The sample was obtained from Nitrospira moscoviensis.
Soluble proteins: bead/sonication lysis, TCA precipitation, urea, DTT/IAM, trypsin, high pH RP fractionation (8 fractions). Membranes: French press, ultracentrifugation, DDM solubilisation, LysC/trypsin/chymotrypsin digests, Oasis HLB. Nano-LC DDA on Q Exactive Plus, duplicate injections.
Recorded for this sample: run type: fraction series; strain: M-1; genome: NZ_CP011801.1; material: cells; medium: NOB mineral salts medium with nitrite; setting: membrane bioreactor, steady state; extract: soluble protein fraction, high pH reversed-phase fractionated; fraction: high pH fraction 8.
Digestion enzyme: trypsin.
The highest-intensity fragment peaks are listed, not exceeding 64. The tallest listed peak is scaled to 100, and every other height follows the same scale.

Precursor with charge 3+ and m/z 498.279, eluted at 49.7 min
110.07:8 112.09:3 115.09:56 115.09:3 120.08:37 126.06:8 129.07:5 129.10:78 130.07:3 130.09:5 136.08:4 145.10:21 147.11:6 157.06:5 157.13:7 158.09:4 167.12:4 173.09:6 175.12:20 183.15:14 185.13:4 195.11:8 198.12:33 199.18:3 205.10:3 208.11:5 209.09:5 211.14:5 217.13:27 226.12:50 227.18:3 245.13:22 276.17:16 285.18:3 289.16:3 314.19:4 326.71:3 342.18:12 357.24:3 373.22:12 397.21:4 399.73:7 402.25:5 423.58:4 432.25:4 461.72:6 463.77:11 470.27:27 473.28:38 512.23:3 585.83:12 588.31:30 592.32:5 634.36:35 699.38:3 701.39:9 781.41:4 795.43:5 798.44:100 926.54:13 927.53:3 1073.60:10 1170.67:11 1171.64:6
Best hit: PQPPFKPIDALNR (confidence 99%)
Formula: C69H109N19O18
Calculated monoisotopic mass: 1491.8198 Da
Matched intensity: 66%
Bond coverage: 11 of 12
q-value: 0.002
Source protein: Uncharacterized protein (NITMOv2_0736, A0A0K2G984)
Location: 268-280
Species: Nitrospira moscoviensis
Observed mass: 1491.815 Da
Peaks accounted for:
110.07 8 ?
112.09 3 imm(R-NH3)
115.09 56 ?
115.09 3 ?
120.08 37 imm(F)
126.06 8 ?
129.07 5 ?
129.10 78 ?
130.07 3 ?
130.09 5 ?
136.08 4 ?
145.10 21 ?
147.11 6 ?
157.06 5 ?
157.13 7 int(AL-CO)
158.09 4 y1-NH3
167.12 4 int(PP-CO)
173.09 6 ?
175.12 20 y1
183.15 14 int(PI-CO)
185.13 4 int(AL)
195.11 8 int(PP)
198.12 33 a2
199.18 3 ?
205.10 3 ?
208.11 5 b2-H2O
209.09 5 b2-NH3
211.14 5 int(PI)
217.13 27 int(PF-CO)
226.12 50 b2
227.18 3 ?
245.13 22 int(PF)
276.17 16 int(FK)
285.18 3 ?
289.16 3 y2
314.19 4 ?
326.71 3 ?
342.18 12 int(PPF)
357.24 3 ?
373.22 12 int(PFK)
397.21 4 ?
399.73 7 y7(2+)
402.25 5 y3
423.58 4 ?
432.25 4 ?
461.72 6 ?
463.77 11 y8(2+)
470.27 27 ?
473.28 38 y4
512.23 3 ?
585.83 12 y10(2+)
588.31 30 y5
592.32 5 ?
634.36 35 y11(2+)
699.38 3 ?
701.39 9 y6
781.41 4 y7-NH3
795.43 5 ?
798.44 100 y7
926.54 13 y8
927.53 3 ?
1073.60 10 y9
1170.67 11 y10
1171.64 6 ?